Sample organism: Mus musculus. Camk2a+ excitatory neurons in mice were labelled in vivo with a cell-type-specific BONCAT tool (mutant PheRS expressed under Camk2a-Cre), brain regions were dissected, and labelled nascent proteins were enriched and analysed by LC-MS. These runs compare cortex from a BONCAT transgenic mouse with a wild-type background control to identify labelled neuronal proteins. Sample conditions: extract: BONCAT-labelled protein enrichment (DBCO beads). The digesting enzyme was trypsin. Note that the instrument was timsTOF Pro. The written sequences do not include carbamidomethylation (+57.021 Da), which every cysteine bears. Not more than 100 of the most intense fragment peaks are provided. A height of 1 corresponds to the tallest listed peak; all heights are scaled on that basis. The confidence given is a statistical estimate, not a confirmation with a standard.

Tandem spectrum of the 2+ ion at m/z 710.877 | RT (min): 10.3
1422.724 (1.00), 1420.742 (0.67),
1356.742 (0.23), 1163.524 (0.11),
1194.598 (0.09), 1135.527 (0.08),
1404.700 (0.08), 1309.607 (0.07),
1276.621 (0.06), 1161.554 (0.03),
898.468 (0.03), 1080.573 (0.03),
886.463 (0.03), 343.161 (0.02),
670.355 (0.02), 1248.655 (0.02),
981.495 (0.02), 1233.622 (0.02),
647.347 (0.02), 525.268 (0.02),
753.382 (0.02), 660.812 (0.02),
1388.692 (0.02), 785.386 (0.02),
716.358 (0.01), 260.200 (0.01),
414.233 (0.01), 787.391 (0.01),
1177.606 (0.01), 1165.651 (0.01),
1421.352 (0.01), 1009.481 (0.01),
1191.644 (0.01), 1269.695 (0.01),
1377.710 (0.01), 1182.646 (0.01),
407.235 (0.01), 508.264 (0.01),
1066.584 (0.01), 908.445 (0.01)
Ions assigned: y2 = 260.200, y3 = 407.235, b6 = 716.358, b7 = 787.391, b8 = 886.463, b10 = 1161.554, prec = 1420.742
Assignment: RTVETEAVQM(+15.99)LK
Posterior probability: 0.90
PTMs: oxidation on M10
Chemical formula: C59H105N17O21S
Bonds covered: 5 of 11
Organism: Mus musculus
Neutral mass: 1419.739 Da
Order not shown by the fragments: R1-E6, L11-K12